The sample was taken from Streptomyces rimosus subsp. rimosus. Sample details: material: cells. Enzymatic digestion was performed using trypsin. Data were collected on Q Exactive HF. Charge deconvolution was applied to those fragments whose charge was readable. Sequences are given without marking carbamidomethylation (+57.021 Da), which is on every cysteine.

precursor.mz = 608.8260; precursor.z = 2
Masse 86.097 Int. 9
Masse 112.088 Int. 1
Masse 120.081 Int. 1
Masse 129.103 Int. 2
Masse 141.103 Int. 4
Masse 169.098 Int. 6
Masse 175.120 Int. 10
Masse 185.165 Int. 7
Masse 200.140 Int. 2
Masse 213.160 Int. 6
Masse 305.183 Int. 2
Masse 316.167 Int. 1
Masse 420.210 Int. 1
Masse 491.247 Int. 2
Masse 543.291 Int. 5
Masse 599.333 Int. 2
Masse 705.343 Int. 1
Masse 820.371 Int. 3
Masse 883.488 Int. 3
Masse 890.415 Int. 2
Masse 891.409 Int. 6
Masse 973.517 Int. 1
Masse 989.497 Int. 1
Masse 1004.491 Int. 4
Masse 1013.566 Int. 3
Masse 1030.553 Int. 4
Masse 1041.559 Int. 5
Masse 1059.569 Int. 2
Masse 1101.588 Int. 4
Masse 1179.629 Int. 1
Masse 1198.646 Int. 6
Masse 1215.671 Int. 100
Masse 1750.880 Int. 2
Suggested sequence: VLIADDVADTGK
ID confidence: 99%
PTMs: none
Molecular formula: C52H89N13O20
Calculated mass: 1215.6347 Da
Error: +2.3 ppm
Matched intensity: 20%
Backbone bonds with an ion: 7 of 11
Protein: Xanthine-guanine phosphoribosyltransferase (SRIMR7_20670, A0ABY3Z373)
Species: Streptomyces rimosus
Fragment assignments:
305.183,y3
420.210,y4
491.247,y5
705.343,y7
820.371,y8
891.409,y9
1004.491,y10
213.160,b2
129.103,y1-H2O
185.165,a2
86.097,Imm-L/I